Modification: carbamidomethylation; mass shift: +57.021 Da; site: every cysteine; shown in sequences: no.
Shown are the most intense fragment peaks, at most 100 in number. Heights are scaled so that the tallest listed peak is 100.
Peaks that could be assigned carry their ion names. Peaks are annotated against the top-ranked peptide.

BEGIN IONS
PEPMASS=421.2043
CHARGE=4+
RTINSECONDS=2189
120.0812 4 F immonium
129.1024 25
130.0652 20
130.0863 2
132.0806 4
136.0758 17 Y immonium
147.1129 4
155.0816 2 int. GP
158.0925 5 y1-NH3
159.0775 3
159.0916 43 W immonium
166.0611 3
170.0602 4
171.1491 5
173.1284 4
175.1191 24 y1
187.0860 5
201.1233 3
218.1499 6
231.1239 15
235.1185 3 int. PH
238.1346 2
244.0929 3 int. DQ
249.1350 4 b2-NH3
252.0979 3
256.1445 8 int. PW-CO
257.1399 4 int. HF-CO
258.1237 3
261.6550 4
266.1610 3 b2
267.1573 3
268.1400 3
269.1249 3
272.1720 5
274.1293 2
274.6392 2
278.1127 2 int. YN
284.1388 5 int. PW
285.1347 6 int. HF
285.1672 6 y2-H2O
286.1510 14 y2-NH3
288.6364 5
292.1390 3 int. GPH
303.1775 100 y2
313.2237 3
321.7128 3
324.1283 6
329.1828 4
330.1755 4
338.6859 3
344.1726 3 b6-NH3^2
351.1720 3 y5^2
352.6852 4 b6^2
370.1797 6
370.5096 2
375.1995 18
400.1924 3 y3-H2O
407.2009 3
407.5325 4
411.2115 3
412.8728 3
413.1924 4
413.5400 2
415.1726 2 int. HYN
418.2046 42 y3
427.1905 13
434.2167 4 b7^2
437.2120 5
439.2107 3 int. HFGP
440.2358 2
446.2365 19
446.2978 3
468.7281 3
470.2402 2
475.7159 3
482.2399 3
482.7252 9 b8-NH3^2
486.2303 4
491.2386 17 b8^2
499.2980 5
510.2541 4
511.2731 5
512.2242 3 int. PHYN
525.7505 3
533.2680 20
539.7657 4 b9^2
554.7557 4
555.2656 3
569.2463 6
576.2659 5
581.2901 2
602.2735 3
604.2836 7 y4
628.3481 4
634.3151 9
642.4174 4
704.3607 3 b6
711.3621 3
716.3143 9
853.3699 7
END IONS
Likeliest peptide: KHFGPHYNPWDQR (confidence 99%)
PTMs: none
Molecular formula: C78H104N24O19
From protein: FAD-containing monooxygenase EthA (ethA, P9WNF9)
Location: 280-292
Measured neutral mass: 1680.788 Da
Order taken from the database: K1-H2, F3-H6

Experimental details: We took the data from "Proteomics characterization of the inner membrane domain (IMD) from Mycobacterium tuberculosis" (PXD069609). The sample derives from Mycobacterium tuberculosis TBR27. Experimental condition: material: inner membrane domain fraction; medium: Middlebrook 7H9 with OADC. The digestion used trypsin. Note that the instrument was Q Exactive.